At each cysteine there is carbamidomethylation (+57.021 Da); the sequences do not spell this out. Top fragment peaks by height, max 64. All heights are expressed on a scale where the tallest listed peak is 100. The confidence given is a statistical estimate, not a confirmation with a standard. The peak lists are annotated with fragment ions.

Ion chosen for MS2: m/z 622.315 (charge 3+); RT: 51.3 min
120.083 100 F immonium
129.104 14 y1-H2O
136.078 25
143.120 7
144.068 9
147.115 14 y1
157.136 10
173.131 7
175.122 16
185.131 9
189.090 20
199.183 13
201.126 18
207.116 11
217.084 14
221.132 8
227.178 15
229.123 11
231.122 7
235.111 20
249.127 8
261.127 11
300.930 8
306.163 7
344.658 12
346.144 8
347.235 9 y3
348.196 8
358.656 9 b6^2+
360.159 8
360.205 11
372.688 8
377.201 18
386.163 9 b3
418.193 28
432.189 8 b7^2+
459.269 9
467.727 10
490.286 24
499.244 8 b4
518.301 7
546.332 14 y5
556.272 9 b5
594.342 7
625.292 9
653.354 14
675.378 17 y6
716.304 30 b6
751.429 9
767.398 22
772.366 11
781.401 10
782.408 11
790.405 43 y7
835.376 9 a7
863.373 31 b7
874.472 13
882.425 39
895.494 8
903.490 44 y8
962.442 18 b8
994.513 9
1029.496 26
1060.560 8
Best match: (-17.03)-QHHLGCFVLDEAQSLK
Posterior probability: 99%
Chemical formula: C82H125N23O25S
Calculated mass: 1863.8938 Da
Share of listed intensity explained: 39%
Bonds covered: 11 of 15
Order not fixed by the main ion series: Q1-H3, A12-Q13, S14-L15
Likely co-fragmented peptide: DTFDNYLAMR, 2+, precursor 623.29. Ions: y1 175.12, b2 217.08, y2 306.16, y3 377.20, y4 490.29, y5 653.35, y6 767.40, y7 882.43, y8 1029.50

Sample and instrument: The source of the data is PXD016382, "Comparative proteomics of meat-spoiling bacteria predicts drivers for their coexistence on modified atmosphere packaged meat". Conditions of this sample: material: bacterial cells; medium: meat simulation medium; time: exponential growth phase. Proteins were proteolysed with trypsin. Instrument and fragmentation method: Q Exactive HF-X, HCD.